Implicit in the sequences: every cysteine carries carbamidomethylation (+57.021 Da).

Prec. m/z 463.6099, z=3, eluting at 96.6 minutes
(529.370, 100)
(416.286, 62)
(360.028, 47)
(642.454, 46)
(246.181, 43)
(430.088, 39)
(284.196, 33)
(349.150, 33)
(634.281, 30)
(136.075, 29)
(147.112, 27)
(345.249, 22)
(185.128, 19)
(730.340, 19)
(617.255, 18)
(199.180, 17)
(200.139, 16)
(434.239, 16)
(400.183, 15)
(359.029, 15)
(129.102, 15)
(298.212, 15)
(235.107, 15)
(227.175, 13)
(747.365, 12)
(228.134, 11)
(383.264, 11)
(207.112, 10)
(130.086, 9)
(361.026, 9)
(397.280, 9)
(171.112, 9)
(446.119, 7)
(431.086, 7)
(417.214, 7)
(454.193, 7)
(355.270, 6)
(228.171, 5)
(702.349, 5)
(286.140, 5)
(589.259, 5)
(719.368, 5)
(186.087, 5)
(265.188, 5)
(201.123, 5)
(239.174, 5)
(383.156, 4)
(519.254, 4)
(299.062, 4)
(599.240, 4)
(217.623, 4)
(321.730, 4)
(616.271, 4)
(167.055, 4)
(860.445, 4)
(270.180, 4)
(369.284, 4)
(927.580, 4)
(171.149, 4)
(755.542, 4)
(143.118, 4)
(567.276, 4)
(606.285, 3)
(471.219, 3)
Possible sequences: {"YANIGDIIIAVVK": "high, 99%"}
Chemical formula: C65H109N15O18
Monoisotopic mass: 1387.8075 Da
Precursor mass error: +0.3 ppm
Protein match: Large ribosomal subunit protein uL14c (rpl14, P06381)
Species: Marchantia polymorpha
Neutral mass: 1387.808 Da
Order taken from the database: Y1-A2
Ion assignments: 147.112 (y1) | 246.181 (y2) | 345.249 (y3) | 416.286 (y4) | 529.370 (y5) | 265.188 (y5(2+)) | 642.454 (y6) | 321.730 (y6(2+)) | 755.542 (y7) | 927.580 (y9) | 235.107 (b2) | 349.150 (b3) | 519.254 (b5) | 634.281 (b6) | 747.365 (b7) | 860.445 (b8) | 129.102 (y1-H2O) | 130.086 (y1-NH3) | 228.171 (y2-H2O) | 616.271 (b6-H2O) | 617.255 (b6-NH3) | 730.340 (b7-NH3) | 207.112 (a2) | 606.285 (a6) | 719.368 (a7) | 143.118 (internal-IG-CO) | 171.112 (internal-IG) | 185.128 (internal-IA) | 186.087 (internal-AN) | 199.180 (internal-II-CO) | 200.139 (internal-NI-CO) | 227.175 (internal-II) | 228.134 (internal-NI) | 270.180 (internal-AVV) | 284.196 (internal-IAV) | 286.140 (internal-IGD) | 298.212 (internal-IIA) | 383.264 (internal-IAVV) | 397.280 (internal-IIAV) | 400.183 (internal-NIGD) | 136.075 (immonium Y)

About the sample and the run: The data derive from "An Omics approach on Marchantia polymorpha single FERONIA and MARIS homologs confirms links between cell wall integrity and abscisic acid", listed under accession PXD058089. The sample analysed here came from Marchantia polymorpha. The sample: run type: fraction series; material: thallus with rhizoids; pooled conditions: Tak-1, Tak-2, Mpfer-1, Mpmri-1; extract: strong cation exchange fractionation; fraction: SCX fraction 8. Digestion: trypsin. Tandem mass spectra were obtained on Q Exactive Plus by means of HCD fragmentation.